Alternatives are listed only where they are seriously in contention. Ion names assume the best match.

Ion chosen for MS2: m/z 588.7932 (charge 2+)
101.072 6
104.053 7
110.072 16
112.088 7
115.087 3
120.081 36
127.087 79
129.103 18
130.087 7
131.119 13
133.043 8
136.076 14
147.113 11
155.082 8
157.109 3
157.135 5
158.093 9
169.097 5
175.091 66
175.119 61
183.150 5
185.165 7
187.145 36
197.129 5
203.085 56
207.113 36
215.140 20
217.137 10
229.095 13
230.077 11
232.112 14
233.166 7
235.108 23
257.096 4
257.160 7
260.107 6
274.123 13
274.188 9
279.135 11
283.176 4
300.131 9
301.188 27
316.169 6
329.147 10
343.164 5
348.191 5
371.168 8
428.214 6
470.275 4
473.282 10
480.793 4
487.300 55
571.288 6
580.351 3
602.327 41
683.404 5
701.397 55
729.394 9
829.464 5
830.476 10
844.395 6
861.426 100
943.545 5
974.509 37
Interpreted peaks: [(104.053, "immonium M"), (112.088, "immonium R-NH3"), (133.043, "immonium C(cam)"), (157.109, "y1-H2O+"), (158.093, "y1-NH3+"), (175.091, "a2+"), (175.119, "y1+"), (203.085, "b2+"), (230.077, "DN internal"), (232.112, "C(+57.02)V-CO internal"), (257.160, "y2-NH3+"), (260.107, "C(+57.02)V internal"), (274.123, "IC(+57.02) internal"), (274.188, "y2+"), (316.169, "b3+"), (329.147, "VDN internal"), (428.214, "VDNV internal"), (470.275, "y4-NH3+"), (487.300, "y4+"), (602.327, "y5+"), (701.397, "y6+"), (844.395, "y7-NH3+"), (861.426, "y7+"), (974.509, "y8+")]
Sequences that fit:
1. AMIC(+57.02)VDNVVR, probability 0.90
Modifications: carbamidomethylation on C4
Elemental formula: C48H85N15O15S2
Precursor error: -6.2 ppm
Matched intensity: 54%
Protein: O-methyltransferase family 3 (NCU09674, Q1K6Q9)
Residues: 182-191
Protein's organism: Neurospora crassa
Precursor neutral mass: 1175.572 Da

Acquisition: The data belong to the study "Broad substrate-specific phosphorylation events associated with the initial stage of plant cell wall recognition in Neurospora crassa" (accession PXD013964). organism=Neurospora crassa. Sample details: strain: FGSC 2489; genotype: wild type; medium: Vogel's salts, pre-grown on 2% sucrose; treatment: D-xylose; dose: 2 mM; time: 2 minute. Proteins were subjected to digestion with trypsin. MS instrument: Q Exactive.